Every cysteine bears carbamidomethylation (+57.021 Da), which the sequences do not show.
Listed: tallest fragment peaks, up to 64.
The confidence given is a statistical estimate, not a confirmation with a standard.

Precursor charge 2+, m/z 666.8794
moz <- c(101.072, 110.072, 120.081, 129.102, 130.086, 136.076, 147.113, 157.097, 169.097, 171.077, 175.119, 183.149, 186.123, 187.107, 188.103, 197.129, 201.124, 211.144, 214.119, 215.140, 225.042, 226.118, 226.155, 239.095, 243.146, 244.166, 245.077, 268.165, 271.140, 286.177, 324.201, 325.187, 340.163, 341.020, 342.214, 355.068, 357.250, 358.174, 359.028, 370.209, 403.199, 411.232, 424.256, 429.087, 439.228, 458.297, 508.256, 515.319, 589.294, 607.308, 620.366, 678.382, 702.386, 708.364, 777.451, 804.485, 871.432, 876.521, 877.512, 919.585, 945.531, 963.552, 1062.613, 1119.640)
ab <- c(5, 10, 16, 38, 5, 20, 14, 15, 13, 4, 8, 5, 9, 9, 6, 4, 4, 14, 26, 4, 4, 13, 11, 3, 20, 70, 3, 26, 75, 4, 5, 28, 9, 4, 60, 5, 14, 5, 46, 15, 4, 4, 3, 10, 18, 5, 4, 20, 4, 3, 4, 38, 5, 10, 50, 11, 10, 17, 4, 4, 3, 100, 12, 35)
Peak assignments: 963.552 y9 | 271.140 b4 | 244.166 y2 | 342.214 a5 | 777.451 y7 | 678.382 y6 | 129.102 y1-H2O | 1119.640 y11 | 268.165 internal VSV-H2O | 214.119 b3 | 136.076 Imm-Y | 243.146 a4 | 515.319 y5 | 439.228 b6-H2O | 876.521 y8 | 157.097 internal GV | 370.209 b5 | 357.250 y3 | 211.144 internal LP | 147.113 y1 | 169.097 internal VS-H2O | 1062.613 y10 | 226.155 y2-H2O | 187.107 internal VS | 186.123 a3 | 130.086 y1-NH3 | 183.149 internal LP-CO | 458.297 y4 | 286.177 internal VSV | 215.140 internal TL | 197.129 internal TL-H2O
Sequence: GGVGVSVVYGTLPK
Certainty: almost certain
Mods: none; Elemental formula: C61H101N15O18; Calculated mass: 1331.7449 Da; Precursor error: -0.5 ppm; Share of listed intensity explained: 74%; Bonds covered: 11 of 13; Organism: Verticillium dahliae; Observed mass: 1331.744 Da

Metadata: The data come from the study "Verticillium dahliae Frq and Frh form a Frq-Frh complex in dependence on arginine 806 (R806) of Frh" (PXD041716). Sample origin: Verticillium dahliae JR2. Sample details: strain: JR2; material: mycelium; medium: simulated xylem medium; time: 2 days; extract: GFP pull-down eluate. The sample was digested using trypsin. Instrument: Q Exactive HF. Charge deconvolution was applied to those fragments whose charge was readable.